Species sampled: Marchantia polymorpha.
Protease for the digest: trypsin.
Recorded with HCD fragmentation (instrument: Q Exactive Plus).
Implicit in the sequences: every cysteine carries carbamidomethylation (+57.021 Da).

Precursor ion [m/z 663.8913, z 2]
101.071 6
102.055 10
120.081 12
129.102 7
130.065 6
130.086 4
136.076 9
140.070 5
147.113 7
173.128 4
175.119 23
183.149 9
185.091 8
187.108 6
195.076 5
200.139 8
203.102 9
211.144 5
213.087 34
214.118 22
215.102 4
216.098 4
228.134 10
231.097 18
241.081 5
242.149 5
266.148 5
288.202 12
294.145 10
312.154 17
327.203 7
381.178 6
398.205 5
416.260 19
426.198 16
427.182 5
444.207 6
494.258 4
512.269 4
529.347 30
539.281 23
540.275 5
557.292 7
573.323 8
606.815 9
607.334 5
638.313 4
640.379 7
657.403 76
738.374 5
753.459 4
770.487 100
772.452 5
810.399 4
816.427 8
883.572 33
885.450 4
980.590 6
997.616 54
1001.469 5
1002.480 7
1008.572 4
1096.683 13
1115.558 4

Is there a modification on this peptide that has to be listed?
Negative.

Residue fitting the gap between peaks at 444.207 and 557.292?
The difference is 113.085, which corresponds to leucine or isoleucine (L/I), residue mass 113.084.

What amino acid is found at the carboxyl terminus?
R = arginine.

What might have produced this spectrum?
ETVNLLQLQIR, near certain

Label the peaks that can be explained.
  175.119 y1
  288.202 y2
  416.260 y3
  529.347 y4
  657.403 y5
  770.487 y6
  883.572 y7
  997.616 y8
  1096.683 y9
  231.097 b2
  444.207 b4
  557.292 b5
  640.379 y5-NH3
  753.459 y6-NH3
  980.590 y8-NH3
  213.087 b2-H2O
  312.154 b3-H2O
  426.198 b4-H2O
  427.182 b4-NH3
  539.281 b5-H2O
  102.055 a1
  203.102 a2
  200.139 internal NL-CO
  214.118 internal VN
  228.134 internal NL
  242.149 internal LQ
  327.203 internal VNL
  101.071 imm(Q)

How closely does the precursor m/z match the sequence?
The theoretical m/z is 663.8906, which gives an error of +1.0 ppm.